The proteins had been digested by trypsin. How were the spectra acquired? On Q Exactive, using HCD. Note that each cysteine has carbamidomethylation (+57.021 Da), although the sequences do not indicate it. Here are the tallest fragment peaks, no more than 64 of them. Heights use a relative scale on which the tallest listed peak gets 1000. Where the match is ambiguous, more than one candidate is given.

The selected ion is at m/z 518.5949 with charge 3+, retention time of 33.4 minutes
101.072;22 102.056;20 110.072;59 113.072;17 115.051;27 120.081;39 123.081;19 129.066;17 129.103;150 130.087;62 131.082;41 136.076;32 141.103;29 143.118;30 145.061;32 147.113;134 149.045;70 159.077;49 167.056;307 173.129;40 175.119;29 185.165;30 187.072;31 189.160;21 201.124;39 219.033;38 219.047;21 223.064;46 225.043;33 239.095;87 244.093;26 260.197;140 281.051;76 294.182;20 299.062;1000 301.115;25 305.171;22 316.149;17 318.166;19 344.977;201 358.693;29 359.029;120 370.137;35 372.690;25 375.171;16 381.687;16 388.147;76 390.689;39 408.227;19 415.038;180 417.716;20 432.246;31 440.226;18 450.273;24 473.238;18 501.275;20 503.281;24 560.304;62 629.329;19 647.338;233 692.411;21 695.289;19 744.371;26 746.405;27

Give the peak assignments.
y1 +K = 147.113 | y2 +I = 260.197 | y4 +GD = 432.246 | y5 +A = 503.281 | y6 +G = 560.304 | y7 +S = 647.338 | y8 +V = 746.405 | b2 +GT = 159.077 | b5 +M[Oxidation]K[GG]M[Oxidation] = 695.289 | y1-18 = 129.103 | y1-17 = 130.087 | y7-18 = 629.329 | b6-64 = 744.371 | a2 = 131.082

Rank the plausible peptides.
GTM[Oxidation]K[GG]M[Oxidation]LVSGAGDIK
P(correct): 99%

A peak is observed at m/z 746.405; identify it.
m/z 746.405 is assigned as y8, that is, the last 8 residues (VSGAGDIK), charge 1+.

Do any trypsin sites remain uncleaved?
Missed cleavages: none.